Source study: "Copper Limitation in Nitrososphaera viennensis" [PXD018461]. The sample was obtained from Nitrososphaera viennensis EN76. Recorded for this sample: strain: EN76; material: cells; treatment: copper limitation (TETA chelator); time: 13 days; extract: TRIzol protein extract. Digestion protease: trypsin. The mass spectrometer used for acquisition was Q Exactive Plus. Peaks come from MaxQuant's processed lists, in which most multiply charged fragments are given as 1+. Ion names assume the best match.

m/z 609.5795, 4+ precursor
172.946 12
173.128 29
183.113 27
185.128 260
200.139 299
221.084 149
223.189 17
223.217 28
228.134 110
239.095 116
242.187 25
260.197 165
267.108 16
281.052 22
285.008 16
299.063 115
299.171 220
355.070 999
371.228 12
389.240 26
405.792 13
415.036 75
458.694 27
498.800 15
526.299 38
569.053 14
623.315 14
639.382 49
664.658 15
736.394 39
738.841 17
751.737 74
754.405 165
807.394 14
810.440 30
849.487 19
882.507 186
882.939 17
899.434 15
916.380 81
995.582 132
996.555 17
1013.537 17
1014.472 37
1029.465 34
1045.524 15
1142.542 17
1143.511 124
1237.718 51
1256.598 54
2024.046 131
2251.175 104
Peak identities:
y2 +LK 260.197
y3 +E 389.240
y4 +H 526.299
y5 +I 639.382
y6 +D 754.405
y7 +K 882.507
y8 +L 995.582
y10 +EI 1237.718
y17 2024.046
y19 +NL 2251.175
b2 +AL 185.128
b3 +N 299.171
y2-18 242.187
y3-18 371.228
y6-18 736.394
Candidates, best first:
1. ALNLPTRGEMDEILKDIHELK (99%)
Mods: none; Share of listed intensity explained: 37%; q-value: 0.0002; Measured neutral mass: 2434.289 Da; Order taken from the database: A1-L2, P5-D11, E12-I13, L20-K21